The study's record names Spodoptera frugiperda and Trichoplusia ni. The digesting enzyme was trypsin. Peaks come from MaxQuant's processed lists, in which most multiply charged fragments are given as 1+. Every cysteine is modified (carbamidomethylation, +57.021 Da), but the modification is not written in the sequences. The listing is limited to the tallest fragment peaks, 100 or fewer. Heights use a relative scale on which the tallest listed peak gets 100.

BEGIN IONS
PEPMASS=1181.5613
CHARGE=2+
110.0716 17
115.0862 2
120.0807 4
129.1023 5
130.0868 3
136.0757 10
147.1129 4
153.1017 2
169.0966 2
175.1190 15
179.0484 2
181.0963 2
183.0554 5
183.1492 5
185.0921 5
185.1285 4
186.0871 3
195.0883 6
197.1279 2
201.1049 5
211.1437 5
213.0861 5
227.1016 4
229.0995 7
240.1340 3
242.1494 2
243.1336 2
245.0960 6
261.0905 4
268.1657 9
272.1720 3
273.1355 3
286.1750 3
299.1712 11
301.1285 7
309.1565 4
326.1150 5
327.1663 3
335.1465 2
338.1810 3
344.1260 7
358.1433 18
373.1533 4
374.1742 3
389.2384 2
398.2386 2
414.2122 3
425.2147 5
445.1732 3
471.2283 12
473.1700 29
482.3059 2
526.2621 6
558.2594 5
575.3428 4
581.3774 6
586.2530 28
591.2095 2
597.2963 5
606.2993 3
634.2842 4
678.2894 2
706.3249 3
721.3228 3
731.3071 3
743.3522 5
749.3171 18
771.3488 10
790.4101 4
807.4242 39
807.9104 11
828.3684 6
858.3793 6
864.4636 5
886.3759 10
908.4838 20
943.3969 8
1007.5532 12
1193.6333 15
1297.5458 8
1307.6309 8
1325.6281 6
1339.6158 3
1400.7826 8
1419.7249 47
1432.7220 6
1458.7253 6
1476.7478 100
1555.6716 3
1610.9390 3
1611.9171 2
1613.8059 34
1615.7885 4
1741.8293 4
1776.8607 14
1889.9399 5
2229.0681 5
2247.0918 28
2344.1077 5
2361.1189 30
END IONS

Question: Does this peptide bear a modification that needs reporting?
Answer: None.

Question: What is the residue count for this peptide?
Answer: Residues: 20.

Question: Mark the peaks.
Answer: y1 = 175.12, y2 = 338.18, y3 = 425.21, y4 = 526.26, y5 = 597.30, y8 = 908.48, y9 = 1007.55, y10 = 1193.63, y12 = 1419.72, y13 = 1476.75, y14 = 1613.81, y15 = 1776.86, y16 = 1889.94, y19 = 2247.09, b2 = 213.09, b3 = 344.13, b4 = 473.17, b5 = 586.25, b6 = 749.32, b7 = 886.38, b8 = 943.40, b11++ = 678.29, y7-NH3 = 790.41, y13-H2O = 1458.73, y19-H2O = 2229.07, b3-H2O = 326.12, b6-H2O = 731.31, a2 = 185.09, a4 = 445.17, a5 = 558.26, a6 = 721.32, a7 = 858.38, int. PL-CO = 183.15, int. LA = 185.13, int. HG = 195.09, int. PM-CO = 201.10, int. PL = 211.14, int. PE = 227.10, int. PM = 229.10, int. EL = 243.13, int. ME = 261.09, int. LAT-H2O = 268.17, int. YH-CO = 273.14, int. LAT = 286.18, int. YH = 301.13, int. PME = 358.14, int. MEL = 374.17, int. LYH = 414.21, int. PMEL = 471.23, int. PMELYH = 771.35, imm. H = 110.07, imm. Y = 136.08

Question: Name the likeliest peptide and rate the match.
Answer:
* DPMELYHGPEWVTPLATSYR (99%)

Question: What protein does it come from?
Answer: Lysosome-associated membrane glycoprotein 5 (LOC118273223, A0A9R0DA81, Spodoptera frugiperda), residues 231 to 250; the same sequence is also encoded elsewhere (other genes: 1).